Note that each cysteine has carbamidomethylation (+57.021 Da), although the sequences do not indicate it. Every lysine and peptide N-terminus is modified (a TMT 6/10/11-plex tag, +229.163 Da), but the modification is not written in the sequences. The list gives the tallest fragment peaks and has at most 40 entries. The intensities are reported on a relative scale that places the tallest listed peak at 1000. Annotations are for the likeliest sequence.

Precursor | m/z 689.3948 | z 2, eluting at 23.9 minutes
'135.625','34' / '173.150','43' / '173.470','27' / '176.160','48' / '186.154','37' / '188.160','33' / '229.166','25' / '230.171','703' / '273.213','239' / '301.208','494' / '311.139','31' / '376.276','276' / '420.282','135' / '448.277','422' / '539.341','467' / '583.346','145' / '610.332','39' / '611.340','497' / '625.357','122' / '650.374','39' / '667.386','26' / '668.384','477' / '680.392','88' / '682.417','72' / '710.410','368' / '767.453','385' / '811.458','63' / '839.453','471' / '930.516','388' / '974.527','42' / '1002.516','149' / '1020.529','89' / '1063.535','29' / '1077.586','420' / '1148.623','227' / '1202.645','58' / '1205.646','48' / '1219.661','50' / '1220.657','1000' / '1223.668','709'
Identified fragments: 230.171 cleaved tag | 273.213 a1 | 301.208 b1 | 311.139 internal FY | 376.276 y1 | 420.282 a2 | 448.277 b2 | 539.341 y2 | 583.346 a3 | 611.340 b3 | 650.374 y3-H2O | 668.384 y3 | 680.392 precursor-H2O 2+ | 682.417 a4 | 710.410 b4 | 767.453 y4 | 811.458 a5 | 839.453 b5 | 930.516 y5 | 974.527 a6 | 1002.516 b6 | 1077.586 y6
ID: AFYVEYK [99%]
Precursor mass error: +0.3 ppm | Intensity explained: 71% | Bonds covered: 6 of 6 | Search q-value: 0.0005 | Observed mass: 1376.775 Da | Residues whose order the peaks leave open: none

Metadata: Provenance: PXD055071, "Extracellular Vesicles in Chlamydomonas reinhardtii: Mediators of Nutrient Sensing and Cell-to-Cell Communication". The sample was taken from Chlamydomonas reinhardtii. Sample conditions: material: extracellular vesicles from culture medium. Protein digestion was performed with trypsin. MS/MS on Orbitrap Fusion, fragmentation by HCD.